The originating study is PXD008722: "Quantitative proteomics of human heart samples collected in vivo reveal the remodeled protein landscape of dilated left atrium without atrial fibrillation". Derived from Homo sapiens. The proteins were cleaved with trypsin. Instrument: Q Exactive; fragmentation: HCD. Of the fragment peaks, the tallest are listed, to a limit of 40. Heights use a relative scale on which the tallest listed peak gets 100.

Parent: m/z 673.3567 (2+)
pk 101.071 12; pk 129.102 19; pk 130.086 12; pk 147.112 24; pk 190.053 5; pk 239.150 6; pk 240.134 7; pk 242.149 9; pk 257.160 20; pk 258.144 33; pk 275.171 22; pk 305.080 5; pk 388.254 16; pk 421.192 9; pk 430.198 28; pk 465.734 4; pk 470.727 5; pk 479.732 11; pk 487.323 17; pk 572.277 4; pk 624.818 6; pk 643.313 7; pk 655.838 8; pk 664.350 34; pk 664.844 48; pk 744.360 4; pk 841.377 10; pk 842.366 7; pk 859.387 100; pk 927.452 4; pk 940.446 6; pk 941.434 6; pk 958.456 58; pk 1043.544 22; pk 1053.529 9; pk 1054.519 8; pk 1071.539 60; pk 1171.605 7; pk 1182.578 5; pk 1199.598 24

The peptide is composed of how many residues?
12 residues in total.

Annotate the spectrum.
147.11 -> y1; 275.17 -> y2; 388.25 -> y3; 487.32 -> y4; 572.28 -> b5; 643.31 -> b6; 744.36 -> b7; 859.39 -> b8; 430.20 -> b8++; 958.46 -> b9; 479.73 -> b9++; 1071.54 -> b10; 1199.60 -> b11; 129.10 -> y1-H2O; 130.09 -> y1-NH3; 257.16 -> y2-H2O; 258.14 -> y2-NH3; 841.38 -> b8-H2O; 842.37 -> b8-NH3; 421.19 -> b8-H2O++; 940.45 -> b9-H2O; 941.43 -> b9-NH3; 470.73 -> b9-H2O++; 1053.53 -> b10-H2O; 1054.52 -> b10-NH3; 1182.58 -> b11-NH3; 101.07 -> a1; 1043.54 -> a10; 1171.61 -> a11; 664.35 -> prec-H2O++; 664.84 -> prec-NH3++; 242.15 -> internal-LQ

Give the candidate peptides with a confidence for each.
QRESAATDVLQK
Reliability: 99%